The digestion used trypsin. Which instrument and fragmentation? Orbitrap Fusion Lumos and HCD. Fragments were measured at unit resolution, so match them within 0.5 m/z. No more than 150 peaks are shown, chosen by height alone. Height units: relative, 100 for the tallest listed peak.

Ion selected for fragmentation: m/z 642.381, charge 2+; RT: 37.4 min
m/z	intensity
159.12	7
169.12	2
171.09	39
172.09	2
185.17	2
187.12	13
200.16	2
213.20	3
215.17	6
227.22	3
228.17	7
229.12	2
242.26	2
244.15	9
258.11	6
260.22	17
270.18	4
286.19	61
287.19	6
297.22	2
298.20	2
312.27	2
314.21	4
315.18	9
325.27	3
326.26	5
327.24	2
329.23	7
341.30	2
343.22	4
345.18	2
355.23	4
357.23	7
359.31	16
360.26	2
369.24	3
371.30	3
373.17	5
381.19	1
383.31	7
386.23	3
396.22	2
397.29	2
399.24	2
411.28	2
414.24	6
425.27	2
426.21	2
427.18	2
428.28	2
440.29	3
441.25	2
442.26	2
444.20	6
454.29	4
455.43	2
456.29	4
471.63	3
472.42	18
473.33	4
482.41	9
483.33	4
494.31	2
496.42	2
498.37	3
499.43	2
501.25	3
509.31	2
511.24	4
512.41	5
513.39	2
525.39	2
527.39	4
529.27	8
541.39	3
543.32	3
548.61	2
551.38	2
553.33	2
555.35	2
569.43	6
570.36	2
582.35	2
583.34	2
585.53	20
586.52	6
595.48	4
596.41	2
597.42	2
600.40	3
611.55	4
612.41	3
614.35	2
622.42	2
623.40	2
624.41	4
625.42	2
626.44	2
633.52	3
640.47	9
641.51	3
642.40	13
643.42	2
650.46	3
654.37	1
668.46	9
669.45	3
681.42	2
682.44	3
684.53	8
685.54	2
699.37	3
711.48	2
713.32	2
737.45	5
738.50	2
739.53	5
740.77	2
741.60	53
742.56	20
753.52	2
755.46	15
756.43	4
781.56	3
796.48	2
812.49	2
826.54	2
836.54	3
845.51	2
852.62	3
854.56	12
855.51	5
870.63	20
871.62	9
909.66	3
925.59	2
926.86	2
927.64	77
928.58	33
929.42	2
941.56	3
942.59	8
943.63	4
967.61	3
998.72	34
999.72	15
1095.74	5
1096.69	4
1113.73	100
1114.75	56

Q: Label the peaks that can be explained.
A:
- 171.09: b2
- 258.11: a3
- 260.22: y2
- 286.19: b3
- 329.23: a4
- 357.23: b4
- 359.31: y3
- 360.26: y3 M+1
- 386.23: a5
- 414.24: b5
- 472.42: y4
- 473.33: y4 M+1
- 525.39: b6-H2O
- 543.32: b6
- 582.35: b7-H2O
- 585.53: y5
- 586.52: y5 M+1
- 600.40: b7
- 684.53: y6
- 685.54: y6 M+1
- 699.37: b8
- 741.60: y7
- 742.56: y7 M+1
- 812.49: b9
- 852.62: y8-H2O
- 870.63: y8
- 871.62: y8 M+1
- 909.66: y9-H2O
- 925.59: b10
- 927.64: y9
- 928.58: y9 M+1
- 998.72: y10
- 999.72: y10 M+1
- 1095.74: y11-H2O
- 1113.73: y11
- 1114.75: y11 M+1

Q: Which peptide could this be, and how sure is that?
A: AVDAGEGVLLVIK (0.99)